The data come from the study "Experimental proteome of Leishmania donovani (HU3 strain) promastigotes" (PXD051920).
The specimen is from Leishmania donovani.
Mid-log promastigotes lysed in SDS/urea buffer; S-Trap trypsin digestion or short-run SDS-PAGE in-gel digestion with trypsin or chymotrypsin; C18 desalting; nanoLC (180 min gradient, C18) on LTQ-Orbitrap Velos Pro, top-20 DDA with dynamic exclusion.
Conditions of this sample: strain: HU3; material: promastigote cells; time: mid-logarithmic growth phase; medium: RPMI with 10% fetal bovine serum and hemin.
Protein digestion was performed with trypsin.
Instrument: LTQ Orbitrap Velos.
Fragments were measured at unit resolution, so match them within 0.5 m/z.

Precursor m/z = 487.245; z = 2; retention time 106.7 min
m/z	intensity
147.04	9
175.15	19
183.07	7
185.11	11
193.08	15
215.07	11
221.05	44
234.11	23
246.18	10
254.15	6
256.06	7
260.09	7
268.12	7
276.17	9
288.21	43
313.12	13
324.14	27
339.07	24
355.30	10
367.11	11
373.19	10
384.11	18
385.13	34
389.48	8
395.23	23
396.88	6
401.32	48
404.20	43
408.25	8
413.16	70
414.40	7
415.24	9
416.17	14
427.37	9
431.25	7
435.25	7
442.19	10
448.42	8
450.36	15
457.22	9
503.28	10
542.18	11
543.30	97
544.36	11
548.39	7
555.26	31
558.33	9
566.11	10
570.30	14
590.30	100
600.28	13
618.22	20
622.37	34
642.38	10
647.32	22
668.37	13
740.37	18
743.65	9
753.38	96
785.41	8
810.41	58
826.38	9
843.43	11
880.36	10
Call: YGYWGLSK (prob. 99%)
Modifications: none | Monoisotopic mass: 972.4705 Da
Labelled peaks:
| m/z | ion |
|---|---|
| 147.04 | y1 +K |
| 234.11 | y2 +S |
| 404.20 | y4 +GL |
| 590.30 | y5 +W |
| 753.38 | y6 +Y |
| 810.41 | y7 +G |
| 221.05 | b2 +YG |
| 384.11 | b3 +Y |
| 570.30 | b4 +W |
| 740.37 | b6 +GL |
| 396.88 | y7-H2O++ |
| 193.08 | a2 |
| 542.18 | a4 |